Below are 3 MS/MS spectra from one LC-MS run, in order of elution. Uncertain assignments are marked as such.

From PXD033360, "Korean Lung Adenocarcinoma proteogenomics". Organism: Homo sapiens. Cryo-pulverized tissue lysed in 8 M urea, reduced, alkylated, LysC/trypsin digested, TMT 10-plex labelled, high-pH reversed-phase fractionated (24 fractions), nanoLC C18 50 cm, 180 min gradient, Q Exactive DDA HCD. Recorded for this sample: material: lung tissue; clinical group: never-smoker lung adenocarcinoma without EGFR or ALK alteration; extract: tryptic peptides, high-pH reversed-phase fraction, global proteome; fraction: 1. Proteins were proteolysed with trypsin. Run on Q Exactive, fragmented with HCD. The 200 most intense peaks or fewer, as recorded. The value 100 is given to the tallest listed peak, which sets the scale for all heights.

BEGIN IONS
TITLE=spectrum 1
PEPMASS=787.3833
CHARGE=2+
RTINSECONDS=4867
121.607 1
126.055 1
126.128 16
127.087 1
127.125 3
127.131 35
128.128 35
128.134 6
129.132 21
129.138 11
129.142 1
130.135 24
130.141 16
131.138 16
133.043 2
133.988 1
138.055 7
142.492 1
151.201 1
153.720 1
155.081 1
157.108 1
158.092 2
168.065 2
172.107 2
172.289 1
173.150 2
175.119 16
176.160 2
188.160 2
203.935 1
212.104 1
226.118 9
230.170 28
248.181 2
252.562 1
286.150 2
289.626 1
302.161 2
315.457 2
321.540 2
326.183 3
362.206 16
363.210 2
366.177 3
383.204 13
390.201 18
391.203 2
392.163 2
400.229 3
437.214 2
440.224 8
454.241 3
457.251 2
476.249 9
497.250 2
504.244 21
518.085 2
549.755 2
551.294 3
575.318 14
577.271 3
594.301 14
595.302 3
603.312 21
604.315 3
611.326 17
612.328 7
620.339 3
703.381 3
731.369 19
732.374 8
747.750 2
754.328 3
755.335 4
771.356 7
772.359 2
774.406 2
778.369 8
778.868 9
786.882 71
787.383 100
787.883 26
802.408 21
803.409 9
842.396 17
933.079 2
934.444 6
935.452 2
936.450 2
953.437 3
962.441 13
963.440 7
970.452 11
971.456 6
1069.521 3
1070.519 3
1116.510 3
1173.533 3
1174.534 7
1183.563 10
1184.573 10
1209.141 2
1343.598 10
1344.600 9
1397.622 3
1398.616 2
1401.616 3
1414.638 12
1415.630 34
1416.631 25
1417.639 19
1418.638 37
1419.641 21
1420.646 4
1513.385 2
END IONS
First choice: (tmt)-C(cam)NVQAC(cam)PGGPQR as its M+1 isotope
Confidence: confident
Intensity explained: 76%
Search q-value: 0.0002
Order not shown by the fragments: P7-G8, P10-Q11
Annotation: 787.383 -> prec^2 13C, 786.882 -> prec^2, 128.128 -> reporter ion, 127.131 -> reporter ion, 230.170 -> tag ion, 787.883 -> prec^2 13C2, 130.135 -> reporter ion, 802.408 -> b5, 129.132 -> reporter ion, 603.312 -> b3, 504.244 -> b2, 731.369 -> b4, 390.201 -> b1, 611.326 -> y6, 842.396 -> y8, 175.119 -> y1, 130.141 -> reporter ion, 131.138 -> reporter ion, 126.128 -> reporter ion, 362.206 -> a1, 575.318 -> a3, 594.301 -> y6-17, 962.441 -> b6, 383.204 -> y3-17, 129.138 -> reporter ion, 970.452 -> y9, 1183.563 -> y11, 1184.573 -> y11 13C, 476.249 -> a2, 778.868 -> prec-17^2 13C, 226.118 -> internal PQ, 803.409 -> b5 13C, 440.224 -> y4-17, 732.374 -> b4 13C, 778.369 -> prec-17^2, 1174.534 -> b9 13C, 771.356 -> y7, 963.440 -> b6 13C, 612.328 -> y6 13C, 971.456 -> y9 13C, 128.134 -> reporter ion, 934.444 -> a6, 755.335 -> y7-17 13C, 1070.519 -> y10 13C, 604.315 -> b3 13C, 127.125 -> reporter ion, 1069.521 -> y10, 1116.510 -> b8, 595.302 -> y6-17 13C, 1173.533 -> b9, 400.229 -> y3, 754.328 -> y7-17, 158.092 -> y1-17, 935.452 -> a6 13C, 936.450 -> a6 13C2, 363.210 -> a1 13C, 497.250 -> y5-17, 772.359 -> y7 13C, 437.214 -> internal PGGPQ, 391.203 -> b1 13C, 133.043 -> C(cam) immonium, 457.251 -> y4, 286.150 -> y2-17, 155.081 -> internal PG, 212.104 -> internal PGG, 157.108 -> y1-18, 127.087 -> internal PG-28, 129.142 -> reporter ion

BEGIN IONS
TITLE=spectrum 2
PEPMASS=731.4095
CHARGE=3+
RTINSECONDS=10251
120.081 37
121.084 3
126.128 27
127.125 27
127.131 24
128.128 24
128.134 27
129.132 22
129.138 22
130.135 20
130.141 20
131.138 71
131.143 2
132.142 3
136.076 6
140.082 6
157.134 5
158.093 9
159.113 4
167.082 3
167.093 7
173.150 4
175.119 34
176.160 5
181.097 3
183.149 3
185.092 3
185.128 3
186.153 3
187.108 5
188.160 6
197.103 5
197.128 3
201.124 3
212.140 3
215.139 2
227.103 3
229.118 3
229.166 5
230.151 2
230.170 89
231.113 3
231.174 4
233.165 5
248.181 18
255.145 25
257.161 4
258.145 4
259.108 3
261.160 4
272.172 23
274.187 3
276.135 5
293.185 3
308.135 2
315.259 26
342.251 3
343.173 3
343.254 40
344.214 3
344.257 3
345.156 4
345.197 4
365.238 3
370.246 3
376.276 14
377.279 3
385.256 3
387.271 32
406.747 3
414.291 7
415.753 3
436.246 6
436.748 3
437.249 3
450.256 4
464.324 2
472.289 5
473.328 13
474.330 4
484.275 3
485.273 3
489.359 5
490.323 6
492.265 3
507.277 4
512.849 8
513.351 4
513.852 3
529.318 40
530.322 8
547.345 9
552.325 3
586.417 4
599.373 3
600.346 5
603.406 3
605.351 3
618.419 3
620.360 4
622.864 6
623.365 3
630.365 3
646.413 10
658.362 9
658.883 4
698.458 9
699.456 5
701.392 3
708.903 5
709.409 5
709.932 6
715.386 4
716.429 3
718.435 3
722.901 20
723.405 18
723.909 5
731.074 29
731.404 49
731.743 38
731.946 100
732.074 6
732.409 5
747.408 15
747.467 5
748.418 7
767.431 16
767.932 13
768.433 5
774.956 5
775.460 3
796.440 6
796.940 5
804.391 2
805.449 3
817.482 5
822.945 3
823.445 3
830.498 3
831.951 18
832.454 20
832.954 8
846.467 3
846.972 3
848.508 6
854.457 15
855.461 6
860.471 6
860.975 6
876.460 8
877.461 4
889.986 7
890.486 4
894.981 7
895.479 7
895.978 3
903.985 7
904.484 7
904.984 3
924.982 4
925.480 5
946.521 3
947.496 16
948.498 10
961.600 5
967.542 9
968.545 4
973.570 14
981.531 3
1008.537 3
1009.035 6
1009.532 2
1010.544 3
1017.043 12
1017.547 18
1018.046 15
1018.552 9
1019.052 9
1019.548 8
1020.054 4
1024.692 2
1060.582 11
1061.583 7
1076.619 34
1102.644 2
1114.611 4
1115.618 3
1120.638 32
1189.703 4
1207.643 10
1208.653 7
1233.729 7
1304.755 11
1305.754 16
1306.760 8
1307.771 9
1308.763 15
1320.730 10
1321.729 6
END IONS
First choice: (tmt)-IADEGRLFLAEFQSIPR as its M+1 isotope
Confidence: confident
Intensity explained: 61%
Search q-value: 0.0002
Order not shown by the fragments: none
Annotation: 230.170 -> tag ion, 131.138 -> reporter ion, 731.404 -> prec^3 13C, 343.254 -> b1, 529.318 -> b3, 731.743 -> prec^3 13C2, 120.081 -> F immonium, 175.119 -> y1, 731.074 -> prec^3, 128.134 -> reporter ion, 127.125 -> reporter ion, 126.128 -> reporter ion, 315.259 -> a1, 255.145 -> y2-17, 127.131 -> reporter ion, 128.128 -> reporter ion, 272.172 -> y2, 129.138 -> reporter ion, 129.132 -> reporter ion, 832.454 -> y14^2 13C, 722.901 -> b11^2, 130.135 -> reporter ion, 130.141 -> reporter ion, 831.951 -> y14^2, 723.405 -> b11^2 13C, 767.431 -> y13^2, 947.496 -> y8, 854.457 -> b6-17, 747.408 -> y6, 767.932 -> y13^2 13C, 1060.582 -> y9, 948.498 -> y8 13C, 1207.643 -> y10, 1320.730 -> y11, 658.362 -> b4, 158.093 -> y1-17, 967.542 -> b7-17, 832.954 -> y14^2 13C2, 876.460 -> y7, 530.322 -> b3 13C, 895.479 -> b14-18^2 13C, 904.484 -> b14^2 13C, 414.291 -> b2, 903.985 -> b14^2, 894.981 -> b14-18^2, 1061.583 -> y9 13C, 1208.653 -> y10 13C, 732.074 -> prec^3 13C3, 1321.729 -> y11 13C, 436.246 -> b6^2, 855.461 -> b6-17 13C, 860.975 -> b13^2 13C, 622.864 -> b9^2, 796.440 -> b12^2, 860.471 -> b13^2, 472.289 -> y4, 925.480 -> y16^2 13C, 276.135 -> internal FQ, 723.909 -> b11^2 13C2, 600.346 -> y5, 233.165 -> internal LF-28, 796.940 -> b12^2 13C, 768.433 -> y13^2 13C2, 157.134 -> internal LA-28, 968.545 -> b7-17 13C, 231.174 -> tag ion 13C, 1114.611 -> b8-17, 261.160 -> internal LF, 877.461 -> y7 13C, 924.982 -> y16^2, 715.386 -> b5, 484.275 -> b7-17^2, 436.748 -> b6^2 13C, 822.945 -> y14-18^2, 623.365 -> b9^2 13C, 895.978 -> b14-18^2 13C2, 201.124 -> internal SI, 823.445 -> y14-18^2 13C, 904.984 -> b14^2 13C2, 630.365 -> a4, 343.173 -> internal EGR, 1115.618 -> b8-17 13C, 385.256 -> y3, 132.142 -> reporter ion 13C, 185.128 -> internal LA, 344.257 -> b1 13C, 437.249 -> b6^2 13C2, 121.084 -> F immonium 13C, 131.143 -> reporter ion

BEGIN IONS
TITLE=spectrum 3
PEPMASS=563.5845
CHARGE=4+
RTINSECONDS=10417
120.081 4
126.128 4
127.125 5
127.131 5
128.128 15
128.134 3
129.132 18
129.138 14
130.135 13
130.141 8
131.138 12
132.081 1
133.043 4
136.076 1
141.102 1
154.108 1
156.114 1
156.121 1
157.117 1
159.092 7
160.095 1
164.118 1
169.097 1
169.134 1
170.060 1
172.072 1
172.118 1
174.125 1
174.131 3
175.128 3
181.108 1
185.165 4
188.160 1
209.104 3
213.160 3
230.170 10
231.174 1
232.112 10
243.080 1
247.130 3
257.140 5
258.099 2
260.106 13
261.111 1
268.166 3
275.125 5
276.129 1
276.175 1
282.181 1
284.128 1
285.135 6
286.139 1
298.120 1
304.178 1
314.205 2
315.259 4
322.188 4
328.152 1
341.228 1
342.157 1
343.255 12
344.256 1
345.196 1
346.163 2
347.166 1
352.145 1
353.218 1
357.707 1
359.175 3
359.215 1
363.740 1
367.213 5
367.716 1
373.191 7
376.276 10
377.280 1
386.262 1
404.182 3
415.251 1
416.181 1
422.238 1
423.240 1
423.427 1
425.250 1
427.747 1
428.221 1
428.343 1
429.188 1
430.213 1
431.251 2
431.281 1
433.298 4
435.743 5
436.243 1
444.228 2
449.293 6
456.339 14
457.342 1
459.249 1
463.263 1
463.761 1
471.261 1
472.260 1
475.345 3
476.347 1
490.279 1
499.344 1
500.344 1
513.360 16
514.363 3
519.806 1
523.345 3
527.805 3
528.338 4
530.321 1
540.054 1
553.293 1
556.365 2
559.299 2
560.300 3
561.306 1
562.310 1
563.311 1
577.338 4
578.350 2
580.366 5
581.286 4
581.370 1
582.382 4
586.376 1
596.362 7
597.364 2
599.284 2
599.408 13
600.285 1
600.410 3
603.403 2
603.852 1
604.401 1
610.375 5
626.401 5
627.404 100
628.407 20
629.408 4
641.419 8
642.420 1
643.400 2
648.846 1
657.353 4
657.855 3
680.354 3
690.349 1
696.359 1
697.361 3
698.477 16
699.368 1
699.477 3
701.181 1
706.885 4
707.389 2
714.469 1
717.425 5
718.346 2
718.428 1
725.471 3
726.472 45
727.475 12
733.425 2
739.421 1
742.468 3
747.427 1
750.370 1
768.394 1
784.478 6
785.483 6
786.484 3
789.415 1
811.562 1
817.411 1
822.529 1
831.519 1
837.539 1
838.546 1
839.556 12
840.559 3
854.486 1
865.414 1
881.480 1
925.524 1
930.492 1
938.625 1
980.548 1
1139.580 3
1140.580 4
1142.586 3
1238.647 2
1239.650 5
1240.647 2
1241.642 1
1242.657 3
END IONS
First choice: (tmt)-LLGNVLVC(cam)VLAHH(ox)FGK(tmt)
Confidence: doubtful
Also possible: (tmt)-LLGNVLVC(cam)VLAH(ox)HFGK(tmt) [doubtful]
Localization is not certain.
Annotation for the first candidate: 627.404 -> b4, 726.472 -> b5, 628.407 -> b4 13C, 129.132 -> reporter ion, 513.360 -> b3, 698.477 -> a5, 128.128 -> reporter ion, 456.339 -> b2, 129.138 -> reporter ion, 599.408 -> a4, 130.135 -> reporter ion, 260.106 -> internal VC(cam), 343.255 -> b1, 839.556 -> b6, 131.138 -> reporter ion, 727.475 -> b5 13C, 230.170 -> tag ion, 232.112 -> internal VC(cam)-28, 376.276 -> y1, 130.141 -> reporter ion, 373.191 -> internal LVC(cam), 610.375 -> b4-17, 127.131 -> reporter ion, 435.743 -> y5^2, 127.125 -> reporter ion, 580.366 -> y3, 367.213 -> y4^2, 315.259 -> a1, 133.043 -> C(cam) immonium, 433.298 -> y2, 657.353 -> y9^2, 706.885 -> y10^2, 126.128 -> reporter ion, 185.165 -> internal VL-28, 629.408 -> b4 13C2, 577.338 -> y8^2, 120.081 -> F immonium, 322.188 -> internal LAH, 600.410 -> a4 13C, 657.855 -> y9^2 13C, 527.805 -> y7^2, 359.175 -> internal VC(cam)V, 213.160 -> internal VL, 128.134 -> reporter ion, 840.559 -> b6 13C, 699.477 -> a5 13C, 514.363 -> b3 13C, 209.104 -> internal AH, 733.425 -> y4, 707.389 -> y10^2 13C, 444.228 -> internal C(cam)VLA, 377.280 -> y1 13C, 436.243 -> y5^2 13C, 367.716 -> y4^2 13C, 581.370 -> y3 13C, 938.625 -> b7, 457.342 -> b2 13C, 261.111 -> internal VC(cam) 13C, 172.072 -> internal GN, 181.108 -> internal AH-28, 428.343 -> a2, 472.260 -> internal VLVC(cam), 471.261 -> y6^2, 648.846 -> y9-17^2, 822.529 -> b6-17, 231.174 -> tag ion 13C, 811.562 -> a6, 344.256 -> b1 13C